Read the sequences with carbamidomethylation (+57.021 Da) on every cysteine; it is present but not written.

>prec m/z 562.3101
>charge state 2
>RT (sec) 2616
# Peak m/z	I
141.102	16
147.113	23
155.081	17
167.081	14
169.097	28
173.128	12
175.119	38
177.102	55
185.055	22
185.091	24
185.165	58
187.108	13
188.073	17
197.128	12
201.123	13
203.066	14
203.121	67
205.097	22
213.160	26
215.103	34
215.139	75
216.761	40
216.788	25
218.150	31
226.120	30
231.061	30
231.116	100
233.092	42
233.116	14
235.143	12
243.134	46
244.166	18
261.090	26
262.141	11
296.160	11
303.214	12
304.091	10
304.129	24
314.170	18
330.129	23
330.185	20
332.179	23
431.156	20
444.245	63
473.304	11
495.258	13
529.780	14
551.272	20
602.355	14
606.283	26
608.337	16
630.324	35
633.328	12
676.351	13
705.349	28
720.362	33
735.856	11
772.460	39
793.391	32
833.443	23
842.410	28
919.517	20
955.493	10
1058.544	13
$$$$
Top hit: GFFGLETKPK
Estimated probability: 0.90
Modified residues: none
Molecular formula: C54H82N12O14
Mass error: -1.5 ppm
Backbone bonds with an ion: 6 of 9
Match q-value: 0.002
Protein: KIAA0513 (KIAA0513, A0A3Q1MHA5)
Residues: 243-252
Organism: Bos taurus
Observed mass: 1122.606 Da
Stretches of unproven order: G1-F2, G4-L5, T7-K8
Marked peaks: 147.113 (y1) | 177.102 (a2) | 205.097 (b2) | 244.166 (y2) | 473.304 (y4) | 602.355 (y5) | 772.460 (y7) | 919.517 (y8)

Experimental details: Species sampled: Bos taurus. Experimental condition: material: anterior pituitary; time: 21 weeks of age. Digestion protease: trypsin. The measurements used Q Exactive HF as the mass spectrometer and HCD for fragmentation.